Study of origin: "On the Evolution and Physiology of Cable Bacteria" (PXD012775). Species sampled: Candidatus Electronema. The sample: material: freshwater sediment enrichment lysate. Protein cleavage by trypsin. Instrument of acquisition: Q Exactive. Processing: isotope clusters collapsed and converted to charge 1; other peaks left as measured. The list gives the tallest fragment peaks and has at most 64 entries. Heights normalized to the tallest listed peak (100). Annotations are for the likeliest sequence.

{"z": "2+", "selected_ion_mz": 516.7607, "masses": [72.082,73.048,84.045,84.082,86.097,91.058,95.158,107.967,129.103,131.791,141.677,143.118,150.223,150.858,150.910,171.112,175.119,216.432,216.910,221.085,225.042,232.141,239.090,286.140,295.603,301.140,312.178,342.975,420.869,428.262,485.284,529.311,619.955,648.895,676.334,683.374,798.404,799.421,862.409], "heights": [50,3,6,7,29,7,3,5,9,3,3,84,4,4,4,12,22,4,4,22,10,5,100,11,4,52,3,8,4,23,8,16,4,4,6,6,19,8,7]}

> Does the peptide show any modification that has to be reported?
Yes, the peptide bears oxidation on M5.

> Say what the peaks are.
175.119 y1
232.141 y2
428.262 y4
529.311 y5
862.409 y8
171.112 b2
286.140 b3
143.118 a2
72.082 V immonium

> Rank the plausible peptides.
{"AVDAM[Oxidation]TPVGR": "99%"}

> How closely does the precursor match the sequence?
With a calculated m/z of 516.7608, the error comes to -0.1 ppm.

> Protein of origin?
ATP synthase subunit alpha (atpA, A0A521G3K6), residues 152 to 161.

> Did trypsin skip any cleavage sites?
The peptide contains none.

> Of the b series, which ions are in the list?
b2 and b3.